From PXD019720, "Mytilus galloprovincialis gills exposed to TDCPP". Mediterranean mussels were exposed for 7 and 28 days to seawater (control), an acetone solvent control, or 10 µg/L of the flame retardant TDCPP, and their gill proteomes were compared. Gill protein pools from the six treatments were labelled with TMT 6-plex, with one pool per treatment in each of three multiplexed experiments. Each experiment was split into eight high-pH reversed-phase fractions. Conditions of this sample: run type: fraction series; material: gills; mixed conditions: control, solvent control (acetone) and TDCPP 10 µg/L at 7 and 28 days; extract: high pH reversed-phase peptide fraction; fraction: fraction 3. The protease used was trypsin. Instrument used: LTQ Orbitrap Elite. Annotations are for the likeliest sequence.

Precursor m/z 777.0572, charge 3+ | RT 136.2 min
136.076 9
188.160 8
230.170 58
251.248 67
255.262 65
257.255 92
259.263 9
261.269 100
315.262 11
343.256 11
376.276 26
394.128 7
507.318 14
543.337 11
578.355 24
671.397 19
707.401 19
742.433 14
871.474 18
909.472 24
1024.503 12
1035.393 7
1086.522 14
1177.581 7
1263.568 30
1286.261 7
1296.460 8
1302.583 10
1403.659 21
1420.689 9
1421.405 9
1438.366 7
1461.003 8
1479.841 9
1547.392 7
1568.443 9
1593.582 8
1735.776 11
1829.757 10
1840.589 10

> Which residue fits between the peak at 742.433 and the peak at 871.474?
Taking the difference yields 129.041, in agreement with glutamate (E), residue mass 129.043.

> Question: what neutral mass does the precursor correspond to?
Computed: 2328.150 Da. Method: (m/z − 1.00728) × 3.

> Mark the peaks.
376.276 = y1 +K[TMT6plex]; 507.318 = y2 +M; 578.355 = y3 +A; 707.401 = y4 +E; 909.472 = y6 +MA; 1024.503 = y7 +D; 1302.583 = y9 +YD; 343.256 = b1 +[TMT6plex]-L; 543.337 = b3 +AE; 671.397 = b4 +Q; 742.433 = b5 +A; 871.474 = b6 +E; 1420.689 = b10; 1403.659 = b10-NH3; 315.262 = a1; 394.128 = int. YDD; 136.076 = Y immonium; 230.170 = tag ion

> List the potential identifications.
[TMT6plex]-LAEQAERYDDMAEAMK[TMT6plex] [0.99]